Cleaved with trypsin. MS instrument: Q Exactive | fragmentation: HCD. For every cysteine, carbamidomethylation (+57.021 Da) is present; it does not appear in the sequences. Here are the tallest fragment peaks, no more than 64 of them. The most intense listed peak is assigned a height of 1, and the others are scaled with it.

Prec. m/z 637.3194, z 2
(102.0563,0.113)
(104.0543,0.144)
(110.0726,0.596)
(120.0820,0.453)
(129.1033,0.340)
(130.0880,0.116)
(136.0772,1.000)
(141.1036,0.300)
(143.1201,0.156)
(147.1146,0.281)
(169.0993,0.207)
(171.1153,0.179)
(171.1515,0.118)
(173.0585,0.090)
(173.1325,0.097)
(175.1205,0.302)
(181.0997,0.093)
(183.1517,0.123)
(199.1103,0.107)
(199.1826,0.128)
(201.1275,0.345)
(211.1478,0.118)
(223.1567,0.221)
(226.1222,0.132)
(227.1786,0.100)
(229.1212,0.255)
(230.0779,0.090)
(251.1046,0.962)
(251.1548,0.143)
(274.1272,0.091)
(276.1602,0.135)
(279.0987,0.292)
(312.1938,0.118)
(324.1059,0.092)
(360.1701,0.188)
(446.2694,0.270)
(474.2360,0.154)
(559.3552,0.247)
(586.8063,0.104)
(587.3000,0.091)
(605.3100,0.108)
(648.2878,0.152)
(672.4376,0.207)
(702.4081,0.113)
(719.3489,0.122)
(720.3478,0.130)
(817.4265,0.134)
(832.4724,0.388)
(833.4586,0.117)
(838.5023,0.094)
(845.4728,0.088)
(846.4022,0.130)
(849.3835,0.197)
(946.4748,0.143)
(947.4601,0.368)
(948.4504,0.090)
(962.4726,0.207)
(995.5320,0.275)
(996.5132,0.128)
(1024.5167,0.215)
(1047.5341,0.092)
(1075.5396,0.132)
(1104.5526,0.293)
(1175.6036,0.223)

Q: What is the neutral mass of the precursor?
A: It is 1272.624 Da, since (m/z − 1.00728) × 2 gives that value.

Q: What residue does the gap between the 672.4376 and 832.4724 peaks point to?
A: The spacing comes out at 160.0348. That corresponds to cysteine (C) with carbamidomethylation, residue mass 160.0306.

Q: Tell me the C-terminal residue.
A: Residue: lysine (K).

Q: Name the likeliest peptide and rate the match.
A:
  DYYCILGIEK 99%

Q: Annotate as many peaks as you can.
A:
147.11 y1
276.16 y2
446.27 y4
559.36 y5
672.44 y6
832.47 y7
995.53 y8
279.10 b2
129.10 y1-H2O
130.09 y1-NH3
251.10 a2
102.06 Imm-E
136.08 Imm-Y

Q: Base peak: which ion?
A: m/z 136.0772 = Imm-Y; the immonium ion of tyrosine.